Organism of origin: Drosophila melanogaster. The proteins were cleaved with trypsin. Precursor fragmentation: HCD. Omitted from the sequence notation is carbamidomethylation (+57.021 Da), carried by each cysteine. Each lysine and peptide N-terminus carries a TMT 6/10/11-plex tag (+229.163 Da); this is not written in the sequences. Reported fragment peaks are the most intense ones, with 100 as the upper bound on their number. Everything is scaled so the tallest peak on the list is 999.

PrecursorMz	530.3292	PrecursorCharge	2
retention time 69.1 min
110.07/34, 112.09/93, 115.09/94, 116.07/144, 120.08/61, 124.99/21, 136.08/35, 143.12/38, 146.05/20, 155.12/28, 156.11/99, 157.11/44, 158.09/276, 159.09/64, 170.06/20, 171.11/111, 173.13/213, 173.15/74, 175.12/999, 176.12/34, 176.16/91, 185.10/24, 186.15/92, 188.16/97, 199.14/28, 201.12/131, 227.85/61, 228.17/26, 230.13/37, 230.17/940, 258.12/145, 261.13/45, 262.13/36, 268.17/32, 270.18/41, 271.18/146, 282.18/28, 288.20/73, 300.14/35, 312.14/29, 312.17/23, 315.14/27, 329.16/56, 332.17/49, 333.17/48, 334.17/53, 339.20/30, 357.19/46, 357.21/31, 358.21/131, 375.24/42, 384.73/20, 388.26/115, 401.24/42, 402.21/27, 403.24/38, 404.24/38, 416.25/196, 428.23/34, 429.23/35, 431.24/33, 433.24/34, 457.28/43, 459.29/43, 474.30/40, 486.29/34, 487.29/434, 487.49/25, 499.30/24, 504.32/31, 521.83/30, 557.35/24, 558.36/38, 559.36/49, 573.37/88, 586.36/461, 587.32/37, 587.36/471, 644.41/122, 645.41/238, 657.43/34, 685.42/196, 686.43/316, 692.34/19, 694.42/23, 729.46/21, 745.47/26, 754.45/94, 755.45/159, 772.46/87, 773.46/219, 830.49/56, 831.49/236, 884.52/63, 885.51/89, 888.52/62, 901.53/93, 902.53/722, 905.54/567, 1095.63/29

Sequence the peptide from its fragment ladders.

The precursor is at m/z 530.3292, its charge is 2+, and its neutral mass is 1058.644 Da.

y series | from C-terminus | start H2O + H+ (19.018):
y1 175.12: +156.10 = R
y2 288.20: +113.08 = L/I
y3 375.24: +87.04 = S
y4 474.30: +99.06 = V
y5 573.37: +99.07 = V
y6 644.41: +71.04 = A
Between the last y ion and the whole peptide (MH+): 415.24 = W with the terminal +229.16

Reading the b ions from the N-terminus, with a proton (1.007) as the start:
b1 416.25: +415.24 = W with the terminal +229.16
b2 487.29: +71.04 = A
b3 586.36: +99.07 = V
b4 685.42: +99.06 = V
b5 772.46: +87.04 = S
Last b -> MH+ - H2O (whole peptide): 269.18 = a gap that fits L/I + R (order open)

It matches WAVVSLR, which is 1058.644 Da by calculation. These steps cannot tell L from I.

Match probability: 99%
Assigned peaks:
imm(R-NH3) 112.09
y1-H2O 157.11
y1-NH3 158.09
imm(W) 159.09
y1 175.12
cleaved tag 230.17
internal AVV 270.18
y2-NH3 271.18
y2 288.20
internal AVVS 357.21
y3-NH3 358.21
y3 375.24
a1 388.26
b1 416.25
y4-NH3 457.28
a2 459.29
y4 474.30
b2 487.29
a3 558.36
y5 573.37
b3 586.36
y6 644.41
a4 657.43
b4 685.42
b5-H2O 754.45
b5 772.46